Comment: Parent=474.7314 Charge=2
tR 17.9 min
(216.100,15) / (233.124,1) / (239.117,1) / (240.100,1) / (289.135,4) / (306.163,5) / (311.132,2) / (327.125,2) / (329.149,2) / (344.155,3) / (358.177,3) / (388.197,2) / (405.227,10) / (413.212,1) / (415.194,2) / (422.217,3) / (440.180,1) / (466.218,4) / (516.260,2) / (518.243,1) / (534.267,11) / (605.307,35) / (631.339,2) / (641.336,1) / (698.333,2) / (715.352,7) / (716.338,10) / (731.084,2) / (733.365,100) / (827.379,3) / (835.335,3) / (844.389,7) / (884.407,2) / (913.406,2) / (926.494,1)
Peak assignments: 216.100 b2, 289.135 y2-NH3, 306.163 y2, 327.125 b3-NH3, 344.155 b3, 358.177 y6-H2O++, 388.197 y3-NH3, 405.227 y3, 415.194 b4, 422.217 y7-H2O++, 466.218 precursor-NH3++, 516.260 y4-H2O, 534.267 y4, 605.307 y5, 715.352 y6-H2O, 716.338 y6-NH3, 733.365 y6, 844.389 y7-NH3
Rank 1: SQQAEVMR 99%
PTMs: none
Monoisotopic mass: 947.4495 Da
Precursor error: -1.3 ppm
Share of listed intensity explained: 89%
Cleavages seen: 5 of 7

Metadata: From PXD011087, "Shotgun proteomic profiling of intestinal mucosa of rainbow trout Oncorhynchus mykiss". This sample is of Oncorhynchus mykiss origin. Recorded for this sample: material: posterior intestinal mucosa; treatment: Yersinia ruckeri biotype 1 (CSF007-82) bath exposure; time: 3 days post exposure; extract: FASP tryptic digest. The protease here was trypsin. The measurements were made on TripleTOF 5600.